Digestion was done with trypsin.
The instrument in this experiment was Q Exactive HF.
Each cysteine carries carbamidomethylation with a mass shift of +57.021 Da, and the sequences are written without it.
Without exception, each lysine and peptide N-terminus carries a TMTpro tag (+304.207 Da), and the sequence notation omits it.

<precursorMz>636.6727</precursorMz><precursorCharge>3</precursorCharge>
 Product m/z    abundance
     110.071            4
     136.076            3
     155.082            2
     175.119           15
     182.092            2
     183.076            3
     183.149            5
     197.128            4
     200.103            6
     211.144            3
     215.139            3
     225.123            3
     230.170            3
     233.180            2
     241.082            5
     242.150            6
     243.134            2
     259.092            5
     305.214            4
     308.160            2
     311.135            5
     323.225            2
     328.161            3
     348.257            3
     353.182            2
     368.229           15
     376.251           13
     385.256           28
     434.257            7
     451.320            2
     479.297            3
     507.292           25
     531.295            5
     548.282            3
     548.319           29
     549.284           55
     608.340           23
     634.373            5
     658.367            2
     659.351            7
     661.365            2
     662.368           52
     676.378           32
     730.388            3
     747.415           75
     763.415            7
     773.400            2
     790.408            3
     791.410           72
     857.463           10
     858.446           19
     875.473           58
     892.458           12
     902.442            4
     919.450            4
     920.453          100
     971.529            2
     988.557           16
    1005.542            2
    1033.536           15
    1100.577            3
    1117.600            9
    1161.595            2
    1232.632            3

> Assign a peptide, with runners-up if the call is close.
EDLEELQAQYPIR
Certainty: 0.99
Other possibilities: none in contention

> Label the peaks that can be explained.
136.076 -> imm(Y); 175.119 -> y1; 183.149 -> internal PI-CO; 200.103 -> internal QA; 211.144 -> internal PI; 215.139 -> internal LE-CO; 225.123 -> internal LE-H2O; 241.082 -> internal EE-H2O; 242.150 -> internal LQ; 243.134 -> internal LE; 259.092 -> internal EE; 305.214 -> whole tag; 328.161 -> internal QAQ; 368.229 -> y3-NH3; 385.256 -> y3; 434.257 -> b1; 531.295 -> y4-NH3; 548.319 -> y4; 549.284 -> b2; 634.373 -> a3; 659.351 -> y5-NH3; 662.368 -> b3; 676.378 -> y5; 730.388 -> y6-NH3; 747.415 -> y6; 763.415 -> a4; 773.400 -> b4-H2O; 791.410 -> b4; 858.446 -> y7-NH3; 875.473 -> y7; 892.458 -> a5; 902.442 -> b5-H2O; 920.453 -> b5; 971.529 -> y8-NH3; 988.557 -> y8; 1005.542 -> a6; 1033.536 -> b6; 1100.577 -> y9-NH3; 1117.600 -> y9; 1161.595 -> b7; 1232.632 -> b8

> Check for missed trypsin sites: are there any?
The peptide contains none.

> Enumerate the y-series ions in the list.
y1, y3, y4, y5, y6, y7, y8 and y9.